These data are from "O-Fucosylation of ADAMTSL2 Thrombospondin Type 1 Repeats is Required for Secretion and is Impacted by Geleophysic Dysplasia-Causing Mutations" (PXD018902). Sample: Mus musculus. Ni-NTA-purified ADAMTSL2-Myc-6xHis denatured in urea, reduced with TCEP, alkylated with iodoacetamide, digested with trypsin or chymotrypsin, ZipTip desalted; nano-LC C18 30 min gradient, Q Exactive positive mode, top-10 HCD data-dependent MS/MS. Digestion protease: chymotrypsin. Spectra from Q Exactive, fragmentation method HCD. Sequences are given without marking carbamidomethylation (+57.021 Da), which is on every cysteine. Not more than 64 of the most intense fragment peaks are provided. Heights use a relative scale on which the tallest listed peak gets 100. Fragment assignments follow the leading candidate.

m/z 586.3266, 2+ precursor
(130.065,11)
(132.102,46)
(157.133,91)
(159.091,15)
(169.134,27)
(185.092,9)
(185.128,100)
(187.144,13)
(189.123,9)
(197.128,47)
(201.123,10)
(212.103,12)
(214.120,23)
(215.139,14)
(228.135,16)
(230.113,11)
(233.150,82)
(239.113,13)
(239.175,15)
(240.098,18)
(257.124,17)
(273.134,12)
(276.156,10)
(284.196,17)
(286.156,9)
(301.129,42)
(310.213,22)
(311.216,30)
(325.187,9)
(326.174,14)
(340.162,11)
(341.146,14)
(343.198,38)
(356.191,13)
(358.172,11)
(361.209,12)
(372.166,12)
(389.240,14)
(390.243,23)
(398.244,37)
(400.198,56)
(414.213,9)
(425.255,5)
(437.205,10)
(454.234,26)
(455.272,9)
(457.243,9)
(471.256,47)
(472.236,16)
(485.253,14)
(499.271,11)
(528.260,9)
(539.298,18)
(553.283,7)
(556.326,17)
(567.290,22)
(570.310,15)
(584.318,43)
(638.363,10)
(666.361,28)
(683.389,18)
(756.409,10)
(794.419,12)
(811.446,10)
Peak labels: [(132.10, "y1"), (157.13, "a2"), (159.09, "imm W"), (185.13, "b2"), (212.10, "internal QT-H2O"), (214.12, "internal VN"), (215.14, "y2-H2O"), (228.14, "internal VQ"), (230.11, "internal QT"), (233.15, "y2"), (257.12, "internal QQ"), (273.13, "internal NW-CO"), (284.20, "b3"), (286.16, "internal WV"), (301.13, "internal NW"), (340.16, "internal QQT-H2O"), (343.20, "y3-H2O"), (356.19, "internal VQQ"), (358.17, "internal QQT"), (361.21, "y3"), (398.24, "b4"), (400.20, "internal VNW"), (414.21, "internal WVQ"), (457.24, "internal VQQT"), (471.26, "y4-H2O"), (472.24, "y4-NH3"), (528.26, "internal NWVQ"), (556.33, "a5"), (567.29, "b5-NH3"), (584.32, "b5"), (666.36, "b6-NH3"), (683.39, "b6"), (756.41, "y6-H2O"), (794.42, "b7-NH3"), (811.45, "b7")]
Top candidate: ALVNWVQQTL
Certainty: near certain
Runners-up: none found
Precursor mass error: -0.9 ppm | Intensity explained: 68% | Bonds covered: 8 of 9 | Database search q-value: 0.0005 | Measured neutral mass: 1170.639 Da | Residues whose order the peaks leave open: A1-L2